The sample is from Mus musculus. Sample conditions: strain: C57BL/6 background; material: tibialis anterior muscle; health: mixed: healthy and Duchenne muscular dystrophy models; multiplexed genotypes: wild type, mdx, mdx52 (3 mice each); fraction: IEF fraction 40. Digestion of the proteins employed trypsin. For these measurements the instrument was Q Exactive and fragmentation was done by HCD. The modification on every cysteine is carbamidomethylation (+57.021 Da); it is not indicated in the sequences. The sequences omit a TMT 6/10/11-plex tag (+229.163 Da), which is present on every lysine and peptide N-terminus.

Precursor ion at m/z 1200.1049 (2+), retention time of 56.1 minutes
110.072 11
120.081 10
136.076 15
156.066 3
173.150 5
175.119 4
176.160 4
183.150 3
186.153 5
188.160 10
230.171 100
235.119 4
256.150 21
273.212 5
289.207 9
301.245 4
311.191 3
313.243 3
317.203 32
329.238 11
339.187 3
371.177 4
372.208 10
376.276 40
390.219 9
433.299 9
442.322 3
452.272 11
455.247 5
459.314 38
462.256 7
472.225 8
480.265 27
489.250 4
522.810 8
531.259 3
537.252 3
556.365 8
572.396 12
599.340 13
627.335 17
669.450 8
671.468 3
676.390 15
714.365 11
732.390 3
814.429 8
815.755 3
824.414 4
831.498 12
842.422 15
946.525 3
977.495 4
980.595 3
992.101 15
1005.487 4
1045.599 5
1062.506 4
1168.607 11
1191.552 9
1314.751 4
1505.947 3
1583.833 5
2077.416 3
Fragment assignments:
* 376.276 = y_1 +K
* 317.203 = b_1 +S
* 480.265 = b_2 +Y
* 627.335 = b_3 +F
* 714.365 = b_4 +S
* 842.422 = b_5 +Q
* 1005.487 = b_6 +Y
* 1062.506 = b_7 +G
* 1191.552 = b_8 +E
* 459.314 = y_2-CH4SO
* 572.396 = y_3-CH4SO
* 671.468 = y_4-CH4SO
* 831.498 = y_5-CH4SO
* 946.525 = y_6-CH4SO
* 462.256 = b_2-H2O
* 824.414 = b_5-H2O
* 289.207 = a_1
* 452.272 = a_2
* 599.340 = a_3
* 814.429 = a_5
* 977.495 = a_6
* 120.081 = imm. F
* 136.076 = imm. Y
* 230.171 = cleaved tag
Putative peptide: SYFSQYGEVVDCVIM[+15.9949]K [99%]
Formula: C102[13C]8H169N21[15N]2O32S2 | Precursor mass error: -0.1 ppm | Intensity explained: 62% | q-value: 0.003 | Organism: Mus musculus | Measured neutral mass: 2398.195 Da | Order not fixed by the main ion series: V9-M15